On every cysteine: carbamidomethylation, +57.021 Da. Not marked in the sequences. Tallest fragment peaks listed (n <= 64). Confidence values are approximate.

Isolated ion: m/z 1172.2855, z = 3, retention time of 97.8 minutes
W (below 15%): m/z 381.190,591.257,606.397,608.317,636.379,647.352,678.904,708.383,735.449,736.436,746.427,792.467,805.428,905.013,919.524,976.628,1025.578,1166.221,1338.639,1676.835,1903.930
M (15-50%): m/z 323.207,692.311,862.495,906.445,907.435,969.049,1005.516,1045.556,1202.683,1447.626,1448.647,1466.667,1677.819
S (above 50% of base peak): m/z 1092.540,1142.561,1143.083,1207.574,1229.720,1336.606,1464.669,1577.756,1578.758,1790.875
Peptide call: [Acetyl]-AAAPPKAVLKLEPPWINVLQEDSVTLTCQGAR
Estimated confidence: favoured, 75%
Also possible: AAAPPK[Acetyl]AVLKLEPPWINVLQEDSVTLTCQGAR (outside chance, 10%)
Taxon: Homo sapiens
Observed mass: 3513.835 Da
Peak labels (top candidate): 591.257 (y5) | 692.311 (y6) | 906.445 (y8) | 1005.516 (y9) | 1092.540 (y10) | 1207.574 (y11) | 1336.606 (y12) | 1464.669 (y13) | 1577.756 (y14) | 1676.835 (y15) | 1790.875 (y16) | 1903.930 (y17) | 1142.561 (y20 2+) | 1447.626 (y13-NH3) | 323.207 (internal-PPK) | 381.190 (internal-PPW) | 606.397 (internal-PPKAVL) | 608.317 (internal-PPWIN) | 1578.758 (y14 13C)

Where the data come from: The biological source of the sample is Homo sapiens. Sample details: clinical group: rheumatoid arthritis; material: CD14+ monocytes; method: LC-MS/MS Q Exactive. Ion dissociation was performed by HCD.